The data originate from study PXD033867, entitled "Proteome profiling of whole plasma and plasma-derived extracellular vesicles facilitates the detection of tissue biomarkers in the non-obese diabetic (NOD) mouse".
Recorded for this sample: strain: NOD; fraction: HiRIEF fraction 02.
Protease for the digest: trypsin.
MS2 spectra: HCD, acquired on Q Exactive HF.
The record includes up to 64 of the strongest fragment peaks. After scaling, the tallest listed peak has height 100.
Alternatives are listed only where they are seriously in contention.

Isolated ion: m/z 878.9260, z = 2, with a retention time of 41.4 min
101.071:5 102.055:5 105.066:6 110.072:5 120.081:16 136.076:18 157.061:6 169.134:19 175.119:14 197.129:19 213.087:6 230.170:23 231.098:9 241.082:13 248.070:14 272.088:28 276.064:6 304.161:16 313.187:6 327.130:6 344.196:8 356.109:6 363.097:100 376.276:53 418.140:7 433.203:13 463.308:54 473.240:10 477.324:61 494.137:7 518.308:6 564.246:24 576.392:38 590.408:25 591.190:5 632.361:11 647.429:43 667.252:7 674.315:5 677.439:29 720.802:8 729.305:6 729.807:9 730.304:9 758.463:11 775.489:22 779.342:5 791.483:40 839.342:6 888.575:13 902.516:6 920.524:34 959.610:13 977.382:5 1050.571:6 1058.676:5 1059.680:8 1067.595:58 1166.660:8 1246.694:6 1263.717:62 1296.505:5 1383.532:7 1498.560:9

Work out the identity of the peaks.
363.097,b3
1263.717,y9
477.324,y2
1067.595,y7
376.276,y1
791.483,y5
920.524,y6
677.439,y4
590.408,y3
230.170,intact tag
169.134,int. PV-CO
197.129,int. PV
120.081,Imm-F
248.070,b2
632.361,y9++
473.240,int. PVFE
344.196,int. PVF
1166.660,y8
494.137,b4
276.064,int. C[Carbamidomethyl]D
902.516,y6-H2O
1246.694,y9-NH3
1050.571,y7-NH3
591.190,b5
102.055,Imm-E
674.315,int. PVFENS

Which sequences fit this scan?
SC[Carbamidomethyl]DMPVFENSITK[TMT6plex]
P(correct): 99%
Other contenders: none in contention

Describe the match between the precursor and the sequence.
Calculation gives m/z 878.9260, hence an error of 0.0 ppm.

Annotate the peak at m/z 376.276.
The signal at m/z 376.276 corresponds to y1, namely the last residue (K), charge 1+.

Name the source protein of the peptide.
Complement factor H (Cfh, P06909), residues 508 to 520 (not unique: other genes encoding it, 1).

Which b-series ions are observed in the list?
b2, b3, b4 and b5.